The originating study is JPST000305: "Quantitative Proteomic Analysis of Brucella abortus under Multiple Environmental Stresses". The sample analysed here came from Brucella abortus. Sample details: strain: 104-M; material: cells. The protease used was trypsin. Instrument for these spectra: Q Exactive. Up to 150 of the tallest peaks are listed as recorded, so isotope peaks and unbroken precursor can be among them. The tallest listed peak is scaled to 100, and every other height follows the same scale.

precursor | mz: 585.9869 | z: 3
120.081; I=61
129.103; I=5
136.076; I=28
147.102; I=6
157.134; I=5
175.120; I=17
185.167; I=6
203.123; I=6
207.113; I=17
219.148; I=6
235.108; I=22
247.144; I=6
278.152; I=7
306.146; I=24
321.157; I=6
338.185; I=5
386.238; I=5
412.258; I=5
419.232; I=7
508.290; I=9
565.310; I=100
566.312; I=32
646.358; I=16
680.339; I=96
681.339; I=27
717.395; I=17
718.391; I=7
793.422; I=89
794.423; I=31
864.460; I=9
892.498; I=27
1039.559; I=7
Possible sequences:
1) YAAIVGAAFVIDGGIYR (99%)
Elemental formula: C83H126N20O22 | Precursor error: +1.9 ppm | Intensity explained: 94% | Protein's organism: Brucella abortus | Observed mass: 1754.939 Da | Order not shown by the fragments: Y1-A2, V5-A7, G14-I15
Annotation:
* 120.08 = immonium F
* 136.08 = immonium Y
* 175.12 = y1
* 207.11 = a2
* 219.15 = internal FV-28
* 235.11 = b2
* 247.14 = internal FV
* 278.15 = a3
* 306.15 = b3
* 321.16 = y2-17
* 338.19 = y2
* 419.23 = b4
* 508.29 = y4
* 565.31 = y5
* 566.31 = y5 M+1
* 646.36 = b7
* 680.34 = y6
* 681.34 = y6 M+1
* 717.40 = b8
* 793.42 = y7
* 794.42 = y7 M+1
* 864.46 = b9
* 892.50 = y8
* 1039.56 = y9